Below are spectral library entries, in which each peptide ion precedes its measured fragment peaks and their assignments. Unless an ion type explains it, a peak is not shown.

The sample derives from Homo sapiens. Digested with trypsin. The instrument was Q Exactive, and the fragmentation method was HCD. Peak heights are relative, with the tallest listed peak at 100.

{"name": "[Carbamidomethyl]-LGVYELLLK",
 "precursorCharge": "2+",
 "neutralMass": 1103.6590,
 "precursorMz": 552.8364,
 "peak_list": {"102.06": [5, "imm(E)"], "129.10": [14, "y1-H2O"], "130.09": [6, "y1-NH3"], "136.08": [9, "imm(Y)"], "143.12": [100, "a1"], "147.11": [9, "y1"], "200.14": [8, "a2"], "228.13": [37, "b2"], "260.20": [6, "y2"], "327.20": [4, "b3"], "373.28": [5, "y3"], "406.20": [5, "internal YEL"], "486.37": [4, "y4"], "615.41": [4, "y5"], "778.47": [19, "y6"], "877.54": [8, "y7"], "934.56": [18, "y8"]}}
P(correct): 85%

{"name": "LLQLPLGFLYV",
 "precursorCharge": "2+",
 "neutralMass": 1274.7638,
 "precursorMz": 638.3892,
 "peak_list": {"101.07": [14, "imm(Q)"], "118.09": [9, "y1"], "120.08": [38, "imm(F)"], "136.08": [100, "imm(Y)"], "199.18": [24, "a2"], "227.18": [32, "b2"], "242.15": [8, "internal LQ"], "249.16": [8, "internal LY-CO"], "277.15": [6, "internal LY"], "281.15": [28, "y2"], "355.23": [21, "b3"], "415.23": [10, "internal PLGF"], "735.47": [6, "b7"], "808.45": [6, "y7"], "882.54": [16, "b8"]}}
P(correct): 99%